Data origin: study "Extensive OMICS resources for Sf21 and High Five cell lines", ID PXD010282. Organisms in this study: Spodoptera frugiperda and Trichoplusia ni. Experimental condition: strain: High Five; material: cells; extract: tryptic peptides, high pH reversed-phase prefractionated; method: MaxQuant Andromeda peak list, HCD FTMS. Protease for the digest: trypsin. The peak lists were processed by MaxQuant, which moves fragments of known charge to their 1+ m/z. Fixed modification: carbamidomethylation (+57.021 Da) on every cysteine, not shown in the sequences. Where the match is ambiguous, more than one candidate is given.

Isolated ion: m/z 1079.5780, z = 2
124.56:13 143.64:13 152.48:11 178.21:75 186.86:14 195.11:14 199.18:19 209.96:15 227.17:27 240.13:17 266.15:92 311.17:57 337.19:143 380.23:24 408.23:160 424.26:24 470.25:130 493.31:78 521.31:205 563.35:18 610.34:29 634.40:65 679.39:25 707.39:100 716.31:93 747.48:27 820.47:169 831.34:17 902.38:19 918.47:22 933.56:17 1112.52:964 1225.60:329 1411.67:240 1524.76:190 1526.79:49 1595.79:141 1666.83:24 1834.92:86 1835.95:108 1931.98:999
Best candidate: LLPPAAALWLPLADMDAHSR
Confidence: 0.99
Modified residues: none | Elemental formula: C99H156N26O26S | Calculated monoisotopic mass: 2157.1405 Da | Error: +0.4 ppm | Share of listed intensity explained: 85% | Bond coverage: 12 of 19 | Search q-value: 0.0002 | Residues whose order the peaks leave open: P4-A5, P11-L12, M15-D16, A17-R20
Ions assigned: 1931.98 y_18; 1112.52 y_10; 1225.60 y_11; 1411.67 y_12; 521.31 int(PPAAAL); 1524.76 y_13; 408.23 int(PPAAA); 337.19 int(PPAA); 1595.79 y_14; 470.25 y_4; 716.31 y_6; 266.15 int(PPA); 1834.92 y_17; 634.40 b_7; 311.17 int(PAAA); 610.34 int(PAAALW); 227.17 b_2; 747.48 b_8; 424.26 int(PAAAL); 1666.83 y_15; 199.18 a_2; 902.38 y_8; 563.35 b_6; 831.34 y_7; 240.13 int(PAA); 933.56 b_9; 195.11 int(PP)